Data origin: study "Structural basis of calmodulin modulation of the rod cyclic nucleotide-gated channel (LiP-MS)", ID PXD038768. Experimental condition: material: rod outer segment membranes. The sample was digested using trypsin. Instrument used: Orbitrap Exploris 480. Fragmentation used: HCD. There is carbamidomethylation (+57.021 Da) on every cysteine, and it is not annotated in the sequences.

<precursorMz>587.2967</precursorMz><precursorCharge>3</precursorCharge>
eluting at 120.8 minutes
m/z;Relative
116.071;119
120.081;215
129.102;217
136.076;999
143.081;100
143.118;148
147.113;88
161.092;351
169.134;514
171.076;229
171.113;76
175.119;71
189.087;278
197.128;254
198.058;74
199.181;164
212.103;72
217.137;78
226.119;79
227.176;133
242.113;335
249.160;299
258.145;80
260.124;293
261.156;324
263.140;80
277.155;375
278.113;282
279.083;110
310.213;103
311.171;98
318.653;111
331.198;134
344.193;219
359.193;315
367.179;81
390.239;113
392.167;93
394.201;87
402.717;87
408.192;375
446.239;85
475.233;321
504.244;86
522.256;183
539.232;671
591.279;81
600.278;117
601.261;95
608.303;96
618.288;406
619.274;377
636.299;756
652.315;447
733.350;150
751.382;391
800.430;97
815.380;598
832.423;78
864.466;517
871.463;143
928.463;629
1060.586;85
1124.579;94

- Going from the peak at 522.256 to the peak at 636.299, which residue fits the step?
  Between the peaks lies a gap of 114.043, matching asparagine (N), for which the residue mass is 114.043.

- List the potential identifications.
  1. TSAVYNPVIYIMM[Oxidation]NK 0.95

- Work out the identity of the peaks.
  y1: 147.113
y2: 261.156
y3: 408.192
y4: 539.232
y5: 652.315
y6: 815.380
y7: 928.463
y9: 1124.579
b2: 189.087
b3: 260.124
b4: 359.193
b5: 522.256
b6: 636.299
b7: 733.350
b8: 832.423
y1-H2O: 129.102
y3-CH4SO: 344.193
y4-CH4SO: 475.233
y6-CH4SO: 751.382
y7-CH4SO: 864.466
y9-CH4SO: 1060.586
b2-H2O: 171.076
b3-H2O: 242.113
b5-H2O: 504.244
b6-H2O: 618.288
b6-NH3: 619.274
a2: 161.092
a4: 331.198
a6: 608.303
int AV-CO: 143.118
int PV-CO: 169.134
int AV: 171.113
int PV: 197.128
int NP: 212.103
int IY-CO: 249.160
int SAV: 258.145
int VY: 263.140
int IY: 277.155
int YN: 278.113
int MM[Oxidation]: 279.083
int PVI: 310.213
int NPV: 311.171
int IYI: 390.239
int IMM[Oxidation]: 392.167
imm. Y: 136.076

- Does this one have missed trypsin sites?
  No.

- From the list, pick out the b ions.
  b2, b3, b4, b5, b6, b7 and b8.